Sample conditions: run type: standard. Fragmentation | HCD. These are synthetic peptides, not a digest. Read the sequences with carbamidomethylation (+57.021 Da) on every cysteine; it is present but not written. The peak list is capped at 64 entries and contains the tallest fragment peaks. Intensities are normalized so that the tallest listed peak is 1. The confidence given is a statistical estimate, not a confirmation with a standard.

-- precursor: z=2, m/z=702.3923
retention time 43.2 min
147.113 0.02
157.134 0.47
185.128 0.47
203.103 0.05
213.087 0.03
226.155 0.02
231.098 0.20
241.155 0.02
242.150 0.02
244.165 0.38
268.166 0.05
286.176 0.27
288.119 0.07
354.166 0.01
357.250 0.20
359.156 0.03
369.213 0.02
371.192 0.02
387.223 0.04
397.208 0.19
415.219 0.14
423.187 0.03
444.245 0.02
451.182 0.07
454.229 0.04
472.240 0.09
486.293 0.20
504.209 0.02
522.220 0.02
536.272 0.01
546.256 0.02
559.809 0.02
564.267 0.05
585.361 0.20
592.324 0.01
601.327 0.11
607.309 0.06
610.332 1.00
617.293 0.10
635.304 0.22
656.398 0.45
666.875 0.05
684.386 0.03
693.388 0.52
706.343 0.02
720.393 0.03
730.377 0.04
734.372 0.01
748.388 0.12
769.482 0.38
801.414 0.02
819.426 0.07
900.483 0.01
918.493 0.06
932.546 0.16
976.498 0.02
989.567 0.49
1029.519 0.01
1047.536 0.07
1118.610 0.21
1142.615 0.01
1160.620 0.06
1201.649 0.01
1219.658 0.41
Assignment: AITEGYIAVELPK
Posterior probability: 0.99
Calculated monoisotopic mass: 1402.7708 Da | Intensity explained: 96%
Peak annotations: 147.113 = y1 | 157.134 = a2 | 185.128 = b2 | 203.103 = int. TE-CO | 213.087 = int. TE-H2O | 226.155 = y2-H2O | 231.098 = int. TE | 244.165 = y2 | 268.166 = b3-H2O | 286.176 = b3 | 288.119 = int. TEG | 357.250 = y3 | 387.223 = a4 | 397.208 = b4-H2O | 415.219 = b4 | 444.245 = a5 | 451.182 = int. TEGY | 454.229 = b5-H2O | 472.240 = b5 | 486.293 = y4 | 559.809 = y10 2+ | 585.361 = y5 | 601.327 = y11-H2O 2+ | 607.309 = a6 | 610.332 = y11 2+ | 617.293 = b6-H2O | 635.304 = b6 | 656.398 = y6 | 666.875 = y12 2+ | 693.388 = precursor-H2O 2+ | 720.393 = a7 | 730.377 = b7-H2O | 748.388 = b7 | 769.482 = y7 | 801.414 = b8-H2O | 819.426 = b8 | 900.483 = b9-H2O | 918.493 = b9 | 932.546 = y8 | 989.567 = y9 | 1029.519 = b10-H2O | 1047.536 = b10 | 1118.610 = y10 | 1142.615 = b11-H2O | 1160.620 = b11 | 1201.649 = y11-H2O | 1219.658 = y11